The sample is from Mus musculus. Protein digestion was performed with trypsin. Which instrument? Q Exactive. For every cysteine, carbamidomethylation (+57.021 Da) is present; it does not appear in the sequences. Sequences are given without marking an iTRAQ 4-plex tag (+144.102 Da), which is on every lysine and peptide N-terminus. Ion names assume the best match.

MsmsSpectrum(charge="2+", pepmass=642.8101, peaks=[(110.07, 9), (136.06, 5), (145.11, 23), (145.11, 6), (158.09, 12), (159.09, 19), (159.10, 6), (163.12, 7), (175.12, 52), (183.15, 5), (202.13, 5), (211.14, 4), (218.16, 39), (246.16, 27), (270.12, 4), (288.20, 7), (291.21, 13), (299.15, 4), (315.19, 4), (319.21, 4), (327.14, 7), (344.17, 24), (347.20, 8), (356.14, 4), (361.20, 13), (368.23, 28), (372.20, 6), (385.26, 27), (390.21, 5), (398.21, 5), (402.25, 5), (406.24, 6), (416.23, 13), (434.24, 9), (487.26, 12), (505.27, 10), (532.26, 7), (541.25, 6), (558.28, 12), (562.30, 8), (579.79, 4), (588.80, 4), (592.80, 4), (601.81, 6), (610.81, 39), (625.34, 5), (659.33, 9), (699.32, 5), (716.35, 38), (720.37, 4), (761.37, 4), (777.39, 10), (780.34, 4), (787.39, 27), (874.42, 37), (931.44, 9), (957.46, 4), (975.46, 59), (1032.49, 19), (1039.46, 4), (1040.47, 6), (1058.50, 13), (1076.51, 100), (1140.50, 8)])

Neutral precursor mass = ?
1283.606 Da, obtained as 2 × (m/z − 1.00728).

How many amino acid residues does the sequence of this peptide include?
11 residues in total.

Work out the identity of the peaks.
- y1 +R, 175.12
- y2 +W, 361.20
- y7, 780.34
- y10 +TSA, 1039.46
- b1 +T, 246.16
- b2 +T, 347.20
- b3 +S, 434.24
- b4 +A, 505.27
- b5 +G, 562.30
- b7 +TG, 720.37
- b8 +G, 777.39
- y1-NH3, 158.09
- y2-NH3, 344.17
- y5-CH4SO, 558.28
- y6-CH4SO, 659.33
- y7-CH4SO, 716.35
- y8-CH4SO, 787.39
- y9-CH4SO, 874.42
- y10-CH4SO, 975.46
- b3-H2O, 416.23
- b4-H2O, 487.26
- a1, 218.16
- a2, 319.21
- a3, 406.24
- parent-CH4SO++, 610.81
- immonium W, 159.09
- tag ion, 145.11

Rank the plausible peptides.
  TTSAGTGGM[Oxidation]WR (secure)

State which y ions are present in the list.
y1, y2, y7 and y10.

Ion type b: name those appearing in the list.
b1, b2, b3, b4, b5, b7 and b8.